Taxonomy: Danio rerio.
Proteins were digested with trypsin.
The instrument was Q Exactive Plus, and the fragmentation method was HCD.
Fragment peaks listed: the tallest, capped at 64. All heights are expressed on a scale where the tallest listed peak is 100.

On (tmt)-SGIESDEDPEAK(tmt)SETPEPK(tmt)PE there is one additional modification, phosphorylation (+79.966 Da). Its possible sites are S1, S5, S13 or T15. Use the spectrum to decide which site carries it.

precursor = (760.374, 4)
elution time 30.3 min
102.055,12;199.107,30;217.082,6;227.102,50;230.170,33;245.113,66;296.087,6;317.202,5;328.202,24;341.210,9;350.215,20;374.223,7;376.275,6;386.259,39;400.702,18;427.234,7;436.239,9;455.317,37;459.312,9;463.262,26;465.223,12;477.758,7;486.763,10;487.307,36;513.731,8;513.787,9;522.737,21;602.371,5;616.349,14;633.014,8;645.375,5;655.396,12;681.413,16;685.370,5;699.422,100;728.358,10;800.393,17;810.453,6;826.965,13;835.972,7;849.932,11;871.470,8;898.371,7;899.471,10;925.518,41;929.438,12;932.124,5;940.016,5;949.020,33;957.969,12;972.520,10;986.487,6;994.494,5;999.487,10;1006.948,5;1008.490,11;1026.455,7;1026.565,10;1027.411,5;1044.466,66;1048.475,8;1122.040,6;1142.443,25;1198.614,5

(tmt)-SGIES(ph)DEDPEAK(tmt)SETPEPK(tmt)PE, with S5 as the site. When tested against b2 at 374.223, b3 at 487.307 and b4 at 616.349, the placement at S5 holds and the placement at S1 does not. What is seen for y13+++ at 633.014, y13++ at 949.020 and b8 at 1142.443 fits S5 and does not fit S13. y13++ at 949.020, y7 at 1026.565 and b8 at 1142.443 will fit S5 but will not fit T15.

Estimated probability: 99%
Identified fragments:
y4	699.422
y2	245.113
b8-H3PO4	1044.466
y2-H2O	227.102
y6	925.518
PK(tmt) internal	455.317
b3	487.307
y13++	949.020
whole tag	230.170
TP internal	199.107
y6++	463.262
b8	1142.443
y4++	350.215
b6-H3PO4	800.393
y4-H2O	681.413
b4	616.349
y11-H2O++	826.965
b7-H3PO4	929.438
PEAK(tmt) internal	655.396
b14-H3PO4++	957.969
imm(E)	102.055
b15-H3PO4++	1008.490
b12-H3PO4++	849.932
y7	1026.565
y4-H2O++	341.210
a3	459.312
y7++	513.787
y13+++	633.014
PEAK(tmt)SE internal	871.470
b15-H2O++	1048.475
b2	374.223
y11++	835.972
b6	898.371
y5-H2O	810.453
SE internal	217.082
y3	602.371
b7	1027.411
b5-H3PO4	685.370
EAK(tmt)S internal	645.375
b1	317.202
b19+++	932.124
y13-H2O++	940.016
b14++	1006.948